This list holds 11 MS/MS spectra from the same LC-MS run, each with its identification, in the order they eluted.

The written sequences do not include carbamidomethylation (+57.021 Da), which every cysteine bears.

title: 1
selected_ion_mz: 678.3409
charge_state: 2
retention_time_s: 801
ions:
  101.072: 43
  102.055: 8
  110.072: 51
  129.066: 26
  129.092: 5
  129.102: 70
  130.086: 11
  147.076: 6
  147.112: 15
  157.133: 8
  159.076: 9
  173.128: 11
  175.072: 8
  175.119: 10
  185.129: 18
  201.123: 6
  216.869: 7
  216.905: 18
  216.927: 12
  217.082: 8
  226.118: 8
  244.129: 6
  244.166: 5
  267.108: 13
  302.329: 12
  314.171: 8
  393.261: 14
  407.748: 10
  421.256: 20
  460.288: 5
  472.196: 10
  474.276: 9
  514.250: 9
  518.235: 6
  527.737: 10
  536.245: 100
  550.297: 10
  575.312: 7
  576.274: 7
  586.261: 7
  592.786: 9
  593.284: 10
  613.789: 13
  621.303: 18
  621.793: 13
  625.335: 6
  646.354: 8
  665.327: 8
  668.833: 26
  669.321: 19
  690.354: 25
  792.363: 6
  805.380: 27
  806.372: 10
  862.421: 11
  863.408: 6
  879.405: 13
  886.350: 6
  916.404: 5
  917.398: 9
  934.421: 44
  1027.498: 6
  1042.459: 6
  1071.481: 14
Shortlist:
1) LGIHEDSENRGK selected as M+1: firm, 99%
Peaks accounted for:
536.245 → y9^2+
129.102 → y1-H2O
110.072 → H immonium
934.421 → y8
805.380 → y7
668.833 → p-H2O^2+
690.354 → y6
421.256 → b4
669.321 → p-NH3^2+
621.303 → y11^2+
147.112 → y1
1071.481 → y9
393.261 → a4
267.108 → HE internal
130.086 → y1-NH3
550.297 → b5
527.737 → y9-NH3^2+
593.284 → y10^2+ 13C
474.276 → y4
592.786 → y10^2+
917.398 → y8-NH3
217.082 → SE internal
102.055 → E immonium
665.327 → b6
576.274 → b10^2+
916.404 → y8-H2O

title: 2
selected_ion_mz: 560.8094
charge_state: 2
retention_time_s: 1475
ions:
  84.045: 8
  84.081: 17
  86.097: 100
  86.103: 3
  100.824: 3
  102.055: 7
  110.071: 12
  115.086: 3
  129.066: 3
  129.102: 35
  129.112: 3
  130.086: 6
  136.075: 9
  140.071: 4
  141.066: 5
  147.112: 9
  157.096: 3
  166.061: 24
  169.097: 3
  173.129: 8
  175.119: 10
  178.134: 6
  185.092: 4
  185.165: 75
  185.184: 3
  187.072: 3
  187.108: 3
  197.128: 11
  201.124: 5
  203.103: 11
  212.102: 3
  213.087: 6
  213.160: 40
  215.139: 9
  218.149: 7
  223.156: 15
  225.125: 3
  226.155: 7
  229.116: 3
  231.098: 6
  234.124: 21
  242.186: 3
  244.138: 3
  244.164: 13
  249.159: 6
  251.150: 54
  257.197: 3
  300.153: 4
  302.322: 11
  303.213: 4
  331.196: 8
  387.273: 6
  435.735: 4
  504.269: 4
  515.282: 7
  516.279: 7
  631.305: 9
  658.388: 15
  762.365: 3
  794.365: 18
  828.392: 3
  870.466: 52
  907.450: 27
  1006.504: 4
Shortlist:
1) IVIYDNASPK selected as M+1: firm, 99%
Peaks accounted for:
86.097 → L/I immonium
185.165 → a2
213.160 → b2
129.102 → y1-H2O
907.450 → y8
794.365 → y7
84.081 → K-NH3 immonium
244.164 → y2
147.112 → y1
136.075 → Y immonium
631.305 → y6
331.196 → y3
226.155 → y2-H2O
516.279 → y5
130.086 → y1-NH3
1006.504 → y9
185.092 → SP internal
157.096 → SP-CO internal

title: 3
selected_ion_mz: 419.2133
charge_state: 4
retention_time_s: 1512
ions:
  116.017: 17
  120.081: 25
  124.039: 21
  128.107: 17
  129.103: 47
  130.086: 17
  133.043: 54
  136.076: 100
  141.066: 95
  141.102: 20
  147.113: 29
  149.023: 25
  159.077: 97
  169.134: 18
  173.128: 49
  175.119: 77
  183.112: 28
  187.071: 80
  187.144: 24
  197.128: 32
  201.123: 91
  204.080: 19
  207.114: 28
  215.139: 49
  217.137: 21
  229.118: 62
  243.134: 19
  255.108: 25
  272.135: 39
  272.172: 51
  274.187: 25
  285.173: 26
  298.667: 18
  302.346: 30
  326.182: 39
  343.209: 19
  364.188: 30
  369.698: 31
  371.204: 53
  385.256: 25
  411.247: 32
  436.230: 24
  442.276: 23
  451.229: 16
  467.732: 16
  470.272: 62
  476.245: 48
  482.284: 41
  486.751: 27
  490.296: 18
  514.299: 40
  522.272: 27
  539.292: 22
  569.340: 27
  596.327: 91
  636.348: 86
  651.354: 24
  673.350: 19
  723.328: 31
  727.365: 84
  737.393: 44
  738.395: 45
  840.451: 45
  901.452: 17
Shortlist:
1) DRVVCAAYSHELPR selected as M+1: firm, 99%
Peaks accounted for:
136.076 → Y immonium
175.119 → y1
470.272 → b4
133.043 → C(cam) immonium
371.204 → b3
272.172 → y2
738.395 → y6
514.299 → y4
326.182 → y5^2+
272.135 → b2
369.698 → y6^2+
486.751 → y8^2+
522.272 → y9^2+
385.256 → y3
255.108 → b2-NH3
651.354 → y5
442.276 → a4
343.209 → a3
901.452 → y7
451.229 → y7^2+

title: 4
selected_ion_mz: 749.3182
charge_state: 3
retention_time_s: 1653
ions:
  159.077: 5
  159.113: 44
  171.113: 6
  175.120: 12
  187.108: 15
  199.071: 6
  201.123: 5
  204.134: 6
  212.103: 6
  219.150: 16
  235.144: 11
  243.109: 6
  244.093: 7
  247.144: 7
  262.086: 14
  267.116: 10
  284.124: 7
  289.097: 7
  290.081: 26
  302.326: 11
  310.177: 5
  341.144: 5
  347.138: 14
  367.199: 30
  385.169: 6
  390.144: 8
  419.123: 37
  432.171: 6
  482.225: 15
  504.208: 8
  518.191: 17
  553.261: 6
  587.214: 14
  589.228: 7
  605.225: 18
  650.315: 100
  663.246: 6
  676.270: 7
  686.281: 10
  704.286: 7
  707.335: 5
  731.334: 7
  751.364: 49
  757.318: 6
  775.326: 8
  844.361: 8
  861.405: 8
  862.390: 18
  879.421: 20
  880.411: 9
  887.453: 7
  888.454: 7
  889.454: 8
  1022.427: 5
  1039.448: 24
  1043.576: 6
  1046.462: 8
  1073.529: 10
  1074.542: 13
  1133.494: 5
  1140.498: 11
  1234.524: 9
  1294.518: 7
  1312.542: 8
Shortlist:
1) SVCEEVASAGDTCQTPADGYK selected as M+1: firm, 99%
Peaks accounted for:
650.315 → y6
751.364 → y7
159.113 → a2
419.123 → CEE internal
367.199 → y3
290.081 → CE internal
1039.448 → y9
879.421 → y8
605.225 → b5
862.390 → y8-NH3
518.191 → VCEE internal
482.225 → y4
187.108 → b2
347.138 → b3
262.086 → TC internal
587.214 → b5-H2O
1140.498 → y10
686.281 → b6-H2O
844.361 → b8-H2O
390.144 → TCQ internal
861.405 → y8-H2O
1312.542 → y12
775.326 → b7
504.208 → PADGY internal
289.097 → CQ internal
244.093 → AGD internal
284.124 → PAD internal
704.286 → b6
757.318 → b7-H2O
553.261 → y5
385.169 → TPAD internal
171.113 → VA internal
341.144 → PADG internal
159.077 → AS internal
310.177 → y2
1022.427 → y9-NH3

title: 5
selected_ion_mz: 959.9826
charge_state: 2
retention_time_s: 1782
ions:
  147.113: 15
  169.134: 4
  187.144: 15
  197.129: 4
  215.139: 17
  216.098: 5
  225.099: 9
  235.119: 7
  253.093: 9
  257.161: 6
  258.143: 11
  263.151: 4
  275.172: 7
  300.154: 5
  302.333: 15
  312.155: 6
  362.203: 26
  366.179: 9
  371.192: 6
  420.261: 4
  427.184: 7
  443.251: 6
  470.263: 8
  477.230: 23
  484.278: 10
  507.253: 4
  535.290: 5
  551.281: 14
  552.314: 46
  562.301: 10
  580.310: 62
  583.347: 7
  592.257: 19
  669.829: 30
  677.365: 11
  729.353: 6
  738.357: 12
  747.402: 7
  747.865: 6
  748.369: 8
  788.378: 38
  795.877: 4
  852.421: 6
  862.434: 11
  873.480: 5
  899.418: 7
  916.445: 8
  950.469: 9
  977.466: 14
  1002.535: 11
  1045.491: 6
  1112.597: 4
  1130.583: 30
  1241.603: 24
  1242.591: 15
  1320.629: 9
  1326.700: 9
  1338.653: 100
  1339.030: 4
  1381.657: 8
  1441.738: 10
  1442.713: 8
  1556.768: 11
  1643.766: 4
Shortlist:
1) TLLDHPPVEQPVDDSQK selected as M+1: firm, 99%
Peaks accounted for:
1338.653 → y12
580.310 → b5
552.314 → a5
788.378 → y7
669.829 → y12^2+
1130.583 → b10
362.203 → y3
1241.603 → y11
477.230 → y4
592.257 → y5
215.139 → b2
147.113 → y1
187.144 → a2
551.281 → PPVEQ internal
738.357 → y13^2+
1002.535 → b9
677.365 → b6
1556.768 → b14
258.143 → y2-NH3
1441.738 → b13
562.301 → b5-H2O
950.469 → p-H2O^2+
1326.700 → b12
225.099 → DH-CO internal
253.093 → DH internal
366.179 → LDH internal
1320.629 → y12-H2O
916.445 → y8
899.418 → y8-NH3
235.119 → HP internal
275.172 → y2
427.184 → PVDD internal
443.251 → b4
1045.491 → y9
257.161 → y2-H2O
729.353 → y13-H2O^2+
852.421 → y15^2+
312.155 → PVD internal
873.480 → b8
216.098 → SQ internal
1643.766 → b15
197.129 → b2-H2O
795.877 → y14^2+

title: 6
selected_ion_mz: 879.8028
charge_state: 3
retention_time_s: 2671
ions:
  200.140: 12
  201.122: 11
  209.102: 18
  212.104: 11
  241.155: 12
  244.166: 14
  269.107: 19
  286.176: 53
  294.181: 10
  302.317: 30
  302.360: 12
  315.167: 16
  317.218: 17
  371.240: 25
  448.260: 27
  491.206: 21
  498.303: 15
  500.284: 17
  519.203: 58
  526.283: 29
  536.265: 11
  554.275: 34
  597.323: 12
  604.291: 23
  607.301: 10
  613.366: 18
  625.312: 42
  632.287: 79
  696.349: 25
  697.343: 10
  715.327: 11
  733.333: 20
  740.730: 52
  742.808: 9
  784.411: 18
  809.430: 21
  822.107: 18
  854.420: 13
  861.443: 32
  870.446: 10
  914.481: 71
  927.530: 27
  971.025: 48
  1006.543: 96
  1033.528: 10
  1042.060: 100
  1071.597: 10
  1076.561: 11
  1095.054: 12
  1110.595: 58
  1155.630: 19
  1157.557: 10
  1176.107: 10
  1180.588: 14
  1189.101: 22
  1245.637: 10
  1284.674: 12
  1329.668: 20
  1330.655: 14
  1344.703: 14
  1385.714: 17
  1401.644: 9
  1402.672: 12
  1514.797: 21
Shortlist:
1) TALMHAAIANQGICIRPLAGEMGLK selected as M+1: firm, 99%
Peaks accounted for:
1042.060 → y20^2+
1006.543 → y19^2+
914.481 → y17^2+
1110.595 → y21^2+
286.176 → b3
971.025 → y18^2+
625.312 → b6
554.275 → b5
861.443 → b16^2+
526.283 → a5
448.260 → y4
696.349 → b7
1189.101 → b23^2+
809.430 → b8
269.107 → MH internal
784.411 → y22^3+
209.102 → HA internal
822.107 → y23^3+
317.218 → y3
1344.703 → y12
1180.588 → b23-NH3^2+
536.265 → b5-H2O
1176.107 → y22^2+
870.446 → y16-NH3^2+
607.301 → b6-H2O
1071.597 → y10
1245.637 → b24^2+

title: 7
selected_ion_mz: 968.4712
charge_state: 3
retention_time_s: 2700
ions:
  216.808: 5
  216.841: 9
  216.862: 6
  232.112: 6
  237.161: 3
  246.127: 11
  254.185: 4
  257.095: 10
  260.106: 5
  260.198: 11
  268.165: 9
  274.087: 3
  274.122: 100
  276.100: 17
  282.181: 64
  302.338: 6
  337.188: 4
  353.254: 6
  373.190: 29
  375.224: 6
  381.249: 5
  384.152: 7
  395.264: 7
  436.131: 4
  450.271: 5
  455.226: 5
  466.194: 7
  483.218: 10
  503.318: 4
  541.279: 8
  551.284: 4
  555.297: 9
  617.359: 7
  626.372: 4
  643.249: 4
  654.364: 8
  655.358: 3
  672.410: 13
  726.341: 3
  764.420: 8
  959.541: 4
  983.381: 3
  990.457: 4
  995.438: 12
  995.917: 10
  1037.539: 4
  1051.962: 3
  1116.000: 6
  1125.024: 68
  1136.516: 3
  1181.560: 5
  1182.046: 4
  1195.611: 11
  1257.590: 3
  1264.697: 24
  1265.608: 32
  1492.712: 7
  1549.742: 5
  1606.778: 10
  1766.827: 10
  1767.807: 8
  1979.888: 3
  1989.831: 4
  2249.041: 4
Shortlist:
1) ICVPAIPGDNVCGGPEAGTCLFNKDIK selected as M+1: firm, 99%
Peaks accounted for:
274.122 → b2
1125.024 → y21^2+
282.181 → PAI internal
1265.608 → y24^2+
373.190 → b3
1195.611 → y10
246.127 → a2
260.198 → y2
1606.778 → y15
1766.827 → y16
483.218 → PGDNV internal
268.165 → VPA internal
654.364 → b6
541.279 → b5
764.420 → y6
617.359 → y5
384.152 → PGDN internal
1116.000 → y21-H2O^2+
232.112 → CV-CO internal
375.224 → y3
260.106 → CV internal
1549.742 → y14
381.249 → VPAI internal
1181.560 → y22^2+
990.457 → y18^2+
503.318 → y4
626.372 → a6
2249.041 → y21
1037.539 → y8
643.249 → PGDNVC internal
551.284 → PAIPGD internal

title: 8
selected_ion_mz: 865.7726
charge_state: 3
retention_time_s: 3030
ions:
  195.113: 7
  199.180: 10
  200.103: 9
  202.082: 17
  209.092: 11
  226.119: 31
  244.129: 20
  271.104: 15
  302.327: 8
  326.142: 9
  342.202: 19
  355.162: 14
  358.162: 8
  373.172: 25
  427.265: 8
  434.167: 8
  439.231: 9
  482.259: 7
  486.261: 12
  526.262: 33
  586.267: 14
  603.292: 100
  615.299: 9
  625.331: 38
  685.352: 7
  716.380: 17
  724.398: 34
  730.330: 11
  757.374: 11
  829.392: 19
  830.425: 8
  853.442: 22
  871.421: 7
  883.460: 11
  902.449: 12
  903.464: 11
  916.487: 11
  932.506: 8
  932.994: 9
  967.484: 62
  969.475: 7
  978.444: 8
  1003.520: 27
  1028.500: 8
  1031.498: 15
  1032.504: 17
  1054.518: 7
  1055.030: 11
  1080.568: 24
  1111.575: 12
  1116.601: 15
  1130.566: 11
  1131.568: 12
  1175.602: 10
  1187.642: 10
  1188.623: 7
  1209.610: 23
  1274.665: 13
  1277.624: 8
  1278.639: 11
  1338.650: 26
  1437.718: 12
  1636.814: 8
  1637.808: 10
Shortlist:
1) DKEIEDVKAQVEEINEVVSTYR selected as M+2: firm, 98%
Peaks accounted for:
967.484 → y8
625.331 → y5
724.398 → y6
526.262 → y4
226.119 → b2-H2O
1338.650 → y11
373.172 → b3
1080.568 → y9
1209.610 → y10
853.442 → y7
244.129 → b2
829.392 → b7
355.162 → b3-H2O
486.261 → b4
1437.718 → y12
757.374 → b13^2+
730.330 → b6
1175.602 → y20^2+
1637.808 → y14 13C
615.299 → b5
200.103 → AQ internal
439.231 → y3
1636.814 → y14
932.506 → y16^2+
427.265 → VKAQ internal
358.162 → IED internal
1054.518 → y18^2+

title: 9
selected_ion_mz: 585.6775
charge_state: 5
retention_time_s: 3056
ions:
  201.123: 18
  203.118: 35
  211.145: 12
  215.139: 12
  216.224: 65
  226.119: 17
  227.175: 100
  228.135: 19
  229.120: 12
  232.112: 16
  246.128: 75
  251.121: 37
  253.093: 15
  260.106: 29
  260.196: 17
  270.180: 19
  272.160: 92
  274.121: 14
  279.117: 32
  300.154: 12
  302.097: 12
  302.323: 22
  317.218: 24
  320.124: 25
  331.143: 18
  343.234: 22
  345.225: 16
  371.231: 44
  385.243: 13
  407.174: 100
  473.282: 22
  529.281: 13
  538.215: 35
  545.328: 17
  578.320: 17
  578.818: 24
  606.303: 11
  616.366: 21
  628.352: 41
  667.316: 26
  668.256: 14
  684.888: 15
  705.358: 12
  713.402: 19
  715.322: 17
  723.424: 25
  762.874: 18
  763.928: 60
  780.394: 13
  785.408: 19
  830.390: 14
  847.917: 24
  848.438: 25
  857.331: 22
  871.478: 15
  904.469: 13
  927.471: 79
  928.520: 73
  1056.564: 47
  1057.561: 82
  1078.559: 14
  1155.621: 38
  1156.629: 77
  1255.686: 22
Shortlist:
1) FMQMFGDVCLGIDHDKFEHALDAVK selected as M+1: good, 90%
Peaks accounted for:
407.174 → b3
251.121 → a2
538.215 → b4
279.117 → b2
317.218 → y3
857.331 → b7
616.366 → y6
762.874 → y13^2+
545.328 → y5
668.256 → b5-NH3
904.469 → y16^2+
705.358 → y12^2+

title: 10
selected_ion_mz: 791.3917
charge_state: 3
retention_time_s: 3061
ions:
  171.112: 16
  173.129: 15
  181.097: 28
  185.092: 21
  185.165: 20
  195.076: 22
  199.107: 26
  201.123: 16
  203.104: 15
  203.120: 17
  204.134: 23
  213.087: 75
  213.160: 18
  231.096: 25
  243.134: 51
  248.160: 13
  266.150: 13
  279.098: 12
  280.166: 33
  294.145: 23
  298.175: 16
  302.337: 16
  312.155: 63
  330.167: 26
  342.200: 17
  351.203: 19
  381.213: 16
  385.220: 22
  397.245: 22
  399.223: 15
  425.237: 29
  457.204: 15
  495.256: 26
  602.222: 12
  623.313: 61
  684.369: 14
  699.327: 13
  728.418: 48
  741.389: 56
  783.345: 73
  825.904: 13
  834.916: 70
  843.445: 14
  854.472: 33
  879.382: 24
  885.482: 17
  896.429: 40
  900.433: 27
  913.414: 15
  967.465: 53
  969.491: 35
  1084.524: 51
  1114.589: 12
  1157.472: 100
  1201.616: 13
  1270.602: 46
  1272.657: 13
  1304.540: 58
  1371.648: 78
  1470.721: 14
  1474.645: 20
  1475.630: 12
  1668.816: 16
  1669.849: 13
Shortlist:
1) ETVIEMPTVTWDDIGGLEHTK selected as M+1: firm, 99%
Peaks accounted for:
1371.648 → y12
213.087 → b2-H2O
834.916 → y15^2+
312.155 → b3-H2O
741.389 → y7
1084.524 → y10
1270.602 → y11
969.491 → y9
854.472 → y8
280.166 → PTV-H2O internal
425.237 → b4-H2O
900.433 → y16^2+
330.167 → b3
231.096 → b2
385.220 → y3
342.200 → VIE internal
1668.816 → y15
298.175 → PTV internal
203.104 → a2
399.223 → PTVT internal
1470.721 → y13
684.369 → y6
825.904 → y15-H2O^2+
248.160 → y2

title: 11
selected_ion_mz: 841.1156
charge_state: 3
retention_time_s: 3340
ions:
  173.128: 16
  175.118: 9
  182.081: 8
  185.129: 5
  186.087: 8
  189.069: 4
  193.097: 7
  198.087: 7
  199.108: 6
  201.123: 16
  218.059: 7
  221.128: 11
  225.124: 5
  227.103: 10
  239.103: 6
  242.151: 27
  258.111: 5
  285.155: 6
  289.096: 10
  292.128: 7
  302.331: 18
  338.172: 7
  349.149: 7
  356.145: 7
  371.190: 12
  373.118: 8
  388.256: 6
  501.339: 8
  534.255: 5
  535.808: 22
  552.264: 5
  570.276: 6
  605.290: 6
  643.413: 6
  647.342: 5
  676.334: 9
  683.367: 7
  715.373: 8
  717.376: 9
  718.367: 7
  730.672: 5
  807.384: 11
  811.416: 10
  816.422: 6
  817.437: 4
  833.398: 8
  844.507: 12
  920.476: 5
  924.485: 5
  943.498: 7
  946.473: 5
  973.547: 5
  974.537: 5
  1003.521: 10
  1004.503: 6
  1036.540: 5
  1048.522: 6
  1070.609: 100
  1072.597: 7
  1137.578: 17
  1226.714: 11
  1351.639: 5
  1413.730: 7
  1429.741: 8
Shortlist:
1) IQEYLADLGYQGVPEETLLQLK selected as M+1: firm, 99%
Peaks accounted for:
1070.609 → y9
242.151 → b2
535.808 → y9^2+
844.507 → y7
371.190 → b3
1226.714 → y11
227.103 → PE internal
1003.521 → b9
186.087 → QG internal
833.398 → b7
501.339 → y4
292.128 → YQ internal
349.149 → GYQ internal
718.367 → b6
356.145 → PEE internal
388.256 → y3
570.276 → PEETL internal
285.155 → QGV internal
199.108 → PE-CO internal
973.547 → y8
534.255 → b4
946.473 → b8
1351.639 → b12
647.342 → b5
185.129 → LA internal
225.124 → b2-NH3

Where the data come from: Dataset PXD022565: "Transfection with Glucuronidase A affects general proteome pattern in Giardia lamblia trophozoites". This sample is of Giardia duodenalis assemblage B origin. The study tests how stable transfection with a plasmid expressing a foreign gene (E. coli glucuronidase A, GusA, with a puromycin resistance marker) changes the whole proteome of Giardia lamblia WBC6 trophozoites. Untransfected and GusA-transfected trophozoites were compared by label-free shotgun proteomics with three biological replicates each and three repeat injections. Experimental condition: strain: WBC6; material: trophozoites; genotype: wild type (untransfected); medium: modified TYI-S-33. The protein sample was treated with trypsin for digestion. Data were collected with HCD fragmentation on Q Exactive HF.